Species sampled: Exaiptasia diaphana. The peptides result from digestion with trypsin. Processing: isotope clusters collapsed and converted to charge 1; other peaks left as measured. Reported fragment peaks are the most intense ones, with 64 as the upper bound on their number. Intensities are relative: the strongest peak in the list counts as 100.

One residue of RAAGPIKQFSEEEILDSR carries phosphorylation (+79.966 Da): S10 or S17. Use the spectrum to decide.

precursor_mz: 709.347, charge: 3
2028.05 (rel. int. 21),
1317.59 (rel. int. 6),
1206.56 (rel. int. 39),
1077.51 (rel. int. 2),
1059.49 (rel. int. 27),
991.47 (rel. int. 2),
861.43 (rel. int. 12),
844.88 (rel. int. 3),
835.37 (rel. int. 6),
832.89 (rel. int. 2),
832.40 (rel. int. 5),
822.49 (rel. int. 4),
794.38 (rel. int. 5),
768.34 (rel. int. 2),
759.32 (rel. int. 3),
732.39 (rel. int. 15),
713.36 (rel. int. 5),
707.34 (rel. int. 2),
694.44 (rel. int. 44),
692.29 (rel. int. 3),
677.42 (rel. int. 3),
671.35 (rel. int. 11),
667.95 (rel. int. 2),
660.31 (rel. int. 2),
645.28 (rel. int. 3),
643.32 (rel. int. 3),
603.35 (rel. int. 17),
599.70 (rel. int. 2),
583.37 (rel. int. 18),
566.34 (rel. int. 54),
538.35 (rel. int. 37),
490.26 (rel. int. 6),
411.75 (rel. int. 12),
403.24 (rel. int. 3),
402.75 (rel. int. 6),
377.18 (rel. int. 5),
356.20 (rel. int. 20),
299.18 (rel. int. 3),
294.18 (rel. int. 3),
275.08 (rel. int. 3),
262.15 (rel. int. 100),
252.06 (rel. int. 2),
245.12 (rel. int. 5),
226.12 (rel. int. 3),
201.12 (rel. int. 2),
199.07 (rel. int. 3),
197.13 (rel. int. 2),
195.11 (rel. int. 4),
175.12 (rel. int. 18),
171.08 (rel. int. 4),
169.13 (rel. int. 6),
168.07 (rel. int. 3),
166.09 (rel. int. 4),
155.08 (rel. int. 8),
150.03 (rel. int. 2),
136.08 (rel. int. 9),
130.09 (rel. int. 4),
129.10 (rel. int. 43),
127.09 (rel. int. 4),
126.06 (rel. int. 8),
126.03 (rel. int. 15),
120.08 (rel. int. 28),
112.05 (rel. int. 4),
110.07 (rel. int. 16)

Localized to S10: RAAGPIKQFS(ph)EEEILDSR. With the modification on S10 there is a fit to y2 at 262.15, y5 at 603.35 and y6 at 732.39; with it on S17 there is not.

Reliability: 99%
Annotation: y2 262.15, b6 566.34, b7 694.44, y10-98 1206.56, a6 538.35, imm(F) 120.08, y9-98 1059.49, b4 356.20, y1 175.12, y5 603.35, y6 732.39, b8^2 411.75, y7 861.43, int(GP) 155.08, y4 490.26, b8-18^2 402.75, y2-17 245.12, b13-98^2 713.36, y3 377.18, b8 822.49, int(GP-28) 127.09, int(AGP) 226.12, b8-17^2 403.24, b7-17 677.42, b3 299.18